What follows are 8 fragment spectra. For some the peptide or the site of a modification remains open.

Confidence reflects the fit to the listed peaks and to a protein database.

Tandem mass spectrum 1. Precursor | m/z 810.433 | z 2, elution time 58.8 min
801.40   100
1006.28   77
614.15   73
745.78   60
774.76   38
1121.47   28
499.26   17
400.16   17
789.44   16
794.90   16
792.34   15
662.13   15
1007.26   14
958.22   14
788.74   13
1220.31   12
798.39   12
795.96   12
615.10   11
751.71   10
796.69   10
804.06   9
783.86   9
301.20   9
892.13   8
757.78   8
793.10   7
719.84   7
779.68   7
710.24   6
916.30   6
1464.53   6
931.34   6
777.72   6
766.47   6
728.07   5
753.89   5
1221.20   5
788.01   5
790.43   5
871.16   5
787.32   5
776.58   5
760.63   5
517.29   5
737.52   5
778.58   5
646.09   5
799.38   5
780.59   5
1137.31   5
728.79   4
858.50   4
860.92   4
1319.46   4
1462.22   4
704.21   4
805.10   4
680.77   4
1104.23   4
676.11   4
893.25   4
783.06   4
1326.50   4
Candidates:
* (+229.16)-AVVN(+0.98)SQEWTLSR - 0.45
Observed mass: 1618.851 Da
Fragment ions: y5 = 662.13; y8 +SQE = 1006.28; y9 +N(+0.98) = 1121.47; y10 +V = 1220.31; y11 +V = 1319.46; b1 +(+229.16)-A = 301.20; b2 +V = 400.16; b3 +V = 499.26; b4 +N(+0.98) = 614.15; b7 +SQE = 958.22; y9-NH3 = 1104.23; parent-H2O++ = 801.40; b4 M+1 = 615.10; y8 M+1 = 1007.26; y10 M+1 = 1221.20

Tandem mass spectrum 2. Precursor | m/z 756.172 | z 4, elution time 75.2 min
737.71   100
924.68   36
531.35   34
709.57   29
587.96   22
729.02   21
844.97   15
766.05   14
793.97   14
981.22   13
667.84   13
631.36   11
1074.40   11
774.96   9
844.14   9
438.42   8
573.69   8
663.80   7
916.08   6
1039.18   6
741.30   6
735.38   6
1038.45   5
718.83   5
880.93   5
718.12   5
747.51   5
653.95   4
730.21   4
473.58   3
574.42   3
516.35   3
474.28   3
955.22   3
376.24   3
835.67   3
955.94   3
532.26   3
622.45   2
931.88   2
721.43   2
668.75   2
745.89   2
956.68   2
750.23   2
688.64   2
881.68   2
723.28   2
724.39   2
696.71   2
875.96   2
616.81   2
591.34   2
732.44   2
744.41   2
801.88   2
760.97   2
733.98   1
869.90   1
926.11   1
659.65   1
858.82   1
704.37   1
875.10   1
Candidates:
* (+229.16)-LFTFHADIC(+57.02)TLPDTE(+57.02)K(+229.16)QIK(+229.16) - 0.60
Observed mass: 3020.659 Da
Fragment ions: y1 +K(+229.16) = 376.24; y6++ = 631.36; y8++ +PD = 737.71; y9++ +L = 793.97; y11++ +C(+57.02)T = 924.68; y12++ +I = 981.22; y14++ +AD = 1074.40; b7++ = 531.35; b8++ +I = 587.96; b9++ +C(+57.02) = 667.84; b11++ +TL = 774.96; b13++ +PD = 880.93; y4-H2O = 956.68; b10-H2O++ = 709.57; b11-H2O++ = 766.05; y10++ or y17+++ = 844.97

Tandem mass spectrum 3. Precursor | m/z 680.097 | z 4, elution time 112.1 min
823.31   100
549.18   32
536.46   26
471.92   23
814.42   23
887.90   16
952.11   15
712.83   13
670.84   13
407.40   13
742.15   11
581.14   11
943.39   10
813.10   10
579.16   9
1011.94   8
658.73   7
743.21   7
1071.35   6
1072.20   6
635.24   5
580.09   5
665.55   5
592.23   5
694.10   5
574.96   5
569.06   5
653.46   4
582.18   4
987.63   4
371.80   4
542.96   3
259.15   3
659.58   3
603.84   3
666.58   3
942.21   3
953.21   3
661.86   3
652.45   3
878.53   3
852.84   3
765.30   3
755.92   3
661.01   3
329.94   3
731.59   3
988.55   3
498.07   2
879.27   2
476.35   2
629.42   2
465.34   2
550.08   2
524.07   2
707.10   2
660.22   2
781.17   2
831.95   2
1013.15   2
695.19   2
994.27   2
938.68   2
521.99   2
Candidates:
* (+229.16)-SYVYAEEPNIDIHNFLGTFTR via the M+2 peak - 0.85
Calculated mass: 2714.3543 Da; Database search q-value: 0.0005; Observed mass: 2716.359 Da (M+2 peak); Order not shown by the fragments: S1-V3, P8-L16, T18-R21
Fragment ions: y4 = 524.07; y5 +G = 581.14; y14+++ = 549.18; y15++ +E = 887.90; y16++ +E = 952.11; y18+++ +YA = 712.83; b3 +(+229.16)-SYV = 579.16; b4 +Y = 742.15; b6 +AE = 942.21; b7 +E = 1071.35; y14++ or y7-H2O = 823.31; y16-NH3++ or y16-H2O++ = 943.39; y5 M+1 = 582.18

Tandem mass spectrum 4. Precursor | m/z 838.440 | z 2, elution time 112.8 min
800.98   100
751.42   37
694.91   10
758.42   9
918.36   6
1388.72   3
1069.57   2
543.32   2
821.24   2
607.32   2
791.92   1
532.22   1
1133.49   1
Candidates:
* (+229.16)-ELASQPDVDGFLVG - 0.90
Calculated mass: 1674.8668 Da; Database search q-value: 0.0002; Observed mass: 1674.865 Da; Order not shown by the fragments: E1-A3, S4-Q5, P6-V8, D9-F11, L12-G14
Fragment ions: y6 = 607.32; y9 +PDV = 918.36; b3 +(+229.16)-ELA = 543.32; b5 +SQ = 758.42; b8 +PDV = 1069.57; b11 +DGF = 1388.72

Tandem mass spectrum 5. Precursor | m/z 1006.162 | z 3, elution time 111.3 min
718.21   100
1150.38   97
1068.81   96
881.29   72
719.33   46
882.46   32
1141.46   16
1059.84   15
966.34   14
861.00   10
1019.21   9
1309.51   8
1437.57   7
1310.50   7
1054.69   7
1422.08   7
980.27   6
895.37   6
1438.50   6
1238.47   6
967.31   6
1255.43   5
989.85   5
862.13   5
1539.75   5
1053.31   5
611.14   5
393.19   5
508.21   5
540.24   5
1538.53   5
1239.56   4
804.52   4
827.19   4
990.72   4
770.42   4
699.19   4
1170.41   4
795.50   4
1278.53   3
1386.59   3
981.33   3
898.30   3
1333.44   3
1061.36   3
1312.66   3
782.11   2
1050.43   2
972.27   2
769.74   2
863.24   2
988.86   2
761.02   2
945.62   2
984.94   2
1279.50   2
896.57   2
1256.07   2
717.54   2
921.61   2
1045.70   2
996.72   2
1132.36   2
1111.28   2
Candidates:
* (+229.16)-YFAGNLASGGAAGATSLC(+47.98)FVYPLDFAR - 0.85
Calculated mass: 3015.4639 Da; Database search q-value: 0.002; Observed mass: 3015.464 Da; Order not shown by the fragments: Y1-F2, G4-L6, G9-A11, G13-A14, S16-L17, C18-F19, P22-L23, D24-R27
Fragment ions: y4 = 508.21; y6 +PL = 718.21; y7 +Y = 881.29; y8 +V = 980.27; y10 +C(+47.98)F = 1278.53; y21++ = 1061.36; b2 +(+229.16)-YF = 540.24; b3 +A = 611.14; b6 +GNL = 895.37; b7 +A = 966.34; b8 +S = 1053.31; b11 +GGA = 1238.47; b12 +A = 1309.51; b14 +GA = 1437.57; b15 +T = 1538.53; b15++ = 769.74; b19++ = 1019.21; b20++ +V = 1068.81; b17-H2O++ = 861.00; b20-H2O++ or b20-NH3++ = 1059.84; b21-H2O++ or b21-NH3++ = 1141.46; b21++ or b10-NH3 = 1150.38; y7 M+1 = 882.46; b7 M+1 = 967.31; y8 M+1 = 981.33; b11 M+1 = 1239.56; y10 M+1 = 1279.50; b12 M+1 = 1310.50; b14 M+1 = 1438.50

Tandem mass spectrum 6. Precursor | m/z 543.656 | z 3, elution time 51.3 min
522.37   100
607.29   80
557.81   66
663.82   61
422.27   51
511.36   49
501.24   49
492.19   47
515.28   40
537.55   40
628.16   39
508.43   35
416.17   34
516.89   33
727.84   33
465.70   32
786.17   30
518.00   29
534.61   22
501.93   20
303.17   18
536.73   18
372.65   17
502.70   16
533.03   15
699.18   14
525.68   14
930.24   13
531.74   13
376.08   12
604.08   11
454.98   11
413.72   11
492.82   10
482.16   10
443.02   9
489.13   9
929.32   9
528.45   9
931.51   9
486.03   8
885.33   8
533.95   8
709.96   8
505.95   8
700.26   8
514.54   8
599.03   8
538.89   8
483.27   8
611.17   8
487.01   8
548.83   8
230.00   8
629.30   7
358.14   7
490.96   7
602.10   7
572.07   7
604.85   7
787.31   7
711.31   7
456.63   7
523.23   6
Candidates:
* K(+229.16)QEEVSAIVIQR - 0.80
* (+229.16)-KQEEVSAIVIQR - 0.15
Same sequence; the site is what is uncertain.
Observed mass: 1627.946 Da
Fragment ions for the first candidate: y2 +QR = 303.17; y3 +I = 416.17; y4 +V = 515.28; y5 +I = 628.16; y7 +SA = 786.17; y8 +V = 885.33; b4++ = 372.65; b5++ +V = 422.27; b6 +S = 930.24; b6++ = 465.70; b7++ +A = 501.24; b8++ +I = 557.81; b9++ +V = 607.29; b10++ +I = 663.82; b11++ +Q = 727.84; b6-H2O++ = 456.63; b8-H2O++ = 548.83; parent-H2O+++ = 537.55; y5 M+1 = 629.30; y7 M+1 = 787.31

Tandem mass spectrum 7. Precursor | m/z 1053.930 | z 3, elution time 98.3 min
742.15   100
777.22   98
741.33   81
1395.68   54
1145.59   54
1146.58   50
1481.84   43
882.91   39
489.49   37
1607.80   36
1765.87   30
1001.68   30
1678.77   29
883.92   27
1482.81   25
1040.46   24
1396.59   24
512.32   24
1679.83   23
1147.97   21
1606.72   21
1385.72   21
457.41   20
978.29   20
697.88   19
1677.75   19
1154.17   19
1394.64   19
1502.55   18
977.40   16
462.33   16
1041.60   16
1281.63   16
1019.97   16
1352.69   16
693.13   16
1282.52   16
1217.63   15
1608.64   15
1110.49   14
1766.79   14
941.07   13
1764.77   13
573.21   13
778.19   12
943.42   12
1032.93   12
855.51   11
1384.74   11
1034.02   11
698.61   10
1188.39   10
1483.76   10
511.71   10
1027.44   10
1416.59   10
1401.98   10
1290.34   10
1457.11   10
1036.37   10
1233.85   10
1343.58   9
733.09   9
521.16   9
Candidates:
* (+229.16)-VQPGENSVLQLPDAPPAAPAPPPK(+229.16)PGR via the M+1 peak - 0.85
Calculated mass: 3157.7654 Da; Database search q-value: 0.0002; Observed mass: 3158.768 Da (M+1 peak); Order not shown by the fragments: V1-V8, L9-Q10, P12-D13, P16-A18, P19-A20, P21-R27
Fragment ions: y7 = 977.40; y7++ = 489.49; y9 +PA = 1145.59; y12 +PAA = 1384.74; y12++ = 693.13; y13 +P = 1481.84; y13++ = 741.33; y14++ +A = 777.22; y16 +PD = 1764.77; y16++ = 882.91; b8 = 1040.46; b10 +LQ = 1281.63; b11 +L = 1394.64; b13 +PD = 1606.72; b14 +A = 1677.75; b8 M+1 = 1041.60; b10 M+1 = 1282.52; y13 M+1 = 1482.81

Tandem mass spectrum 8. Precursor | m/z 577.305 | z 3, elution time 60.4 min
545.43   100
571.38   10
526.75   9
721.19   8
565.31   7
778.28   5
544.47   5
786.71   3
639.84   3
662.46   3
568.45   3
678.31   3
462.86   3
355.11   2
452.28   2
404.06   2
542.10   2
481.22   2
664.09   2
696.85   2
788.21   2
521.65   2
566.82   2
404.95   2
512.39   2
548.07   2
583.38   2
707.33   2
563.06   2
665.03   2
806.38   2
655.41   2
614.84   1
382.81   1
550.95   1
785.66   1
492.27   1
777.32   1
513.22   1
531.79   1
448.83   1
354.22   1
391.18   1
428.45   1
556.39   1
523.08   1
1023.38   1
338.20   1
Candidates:
* (+229.16)-HS(-18.01)SLAGC(+57.02)QIINYR - 0.45
* (+229.16)-HSS(-18.01)LAGC(+57.02)QIINYR - 0.45
Same sequence; the site is what is uncertain.
Observed mass: 1728.893 Da
Fragment ions for the first candidate: y3 +NYR = 452.28; y4 +I = 565.31; y5 +I = 678.31; y6++ +Q = 404.06; b7++ = 462.86; b8++ +Q = 526.75; b10++ +II = 639.84; b12++ +NY = 778.28; parent-H2O+++ = 571.38

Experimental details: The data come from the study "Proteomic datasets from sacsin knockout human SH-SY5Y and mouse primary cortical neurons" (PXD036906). Taxon: Mus musculus. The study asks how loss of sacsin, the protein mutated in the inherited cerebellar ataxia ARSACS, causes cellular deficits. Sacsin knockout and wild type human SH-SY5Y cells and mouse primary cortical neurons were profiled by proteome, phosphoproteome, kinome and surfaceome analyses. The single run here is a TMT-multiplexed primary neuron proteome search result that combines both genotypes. Proteins were cut into peptides with trypsin. Ion dissociation was performed by CID. Fragment m/z values are accurate only to about 0.5.